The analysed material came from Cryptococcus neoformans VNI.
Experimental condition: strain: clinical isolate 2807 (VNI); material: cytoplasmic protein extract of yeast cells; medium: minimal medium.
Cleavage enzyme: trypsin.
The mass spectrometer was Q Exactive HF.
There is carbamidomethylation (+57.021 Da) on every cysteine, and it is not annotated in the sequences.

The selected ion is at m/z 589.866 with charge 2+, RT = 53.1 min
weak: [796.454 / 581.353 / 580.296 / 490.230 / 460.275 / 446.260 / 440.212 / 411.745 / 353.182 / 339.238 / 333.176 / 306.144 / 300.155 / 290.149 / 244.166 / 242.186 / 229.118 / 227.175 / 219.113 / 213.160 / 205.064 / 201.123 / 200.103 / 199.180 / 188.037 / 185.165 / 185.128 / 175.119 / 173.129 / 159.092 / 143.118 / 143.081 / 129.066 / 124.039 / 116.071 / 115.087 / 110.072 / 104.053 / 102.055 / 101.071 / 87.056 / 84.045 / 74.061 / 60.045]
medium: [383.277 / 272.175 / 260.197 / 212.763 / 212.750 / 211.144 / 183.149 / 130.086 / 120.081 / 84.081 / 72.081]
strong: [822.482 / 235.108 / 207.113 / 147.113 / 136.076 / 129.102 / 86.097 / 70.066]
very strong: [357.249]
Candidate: ILRPINDPLK 0.95
Modified residues: none; Chemical formula: C54H95N15O14; Calculated mass: 1177.7183 Da; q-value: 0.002; Protein match: dihydroxy-acid dehydratase (CNAG_05497, J9VWV5); Precursor neutral mass: 1177.717 Da; Order not fixed by the main ion series: P4-D7
Peak annotations: immonium P 70.066; immonium K-NH3 84.081; immonium L/I 86.097; immonium N 87.056; y1-H2O 129.102; y1-NH3 130.086; y1 147.113; int PI-CO 183.149; a2 199.180; int PI 211.144; b2 227.175; y2-H2O 242.186; y2 260.197; y3-H2O 339.238; y3 357.249; b3 383.277; b7(2+) 411.745; int PIND 440.212; b8(2+) 460.275; precursor-NH3(2+) 581.353; y7 796.454; b7 822.482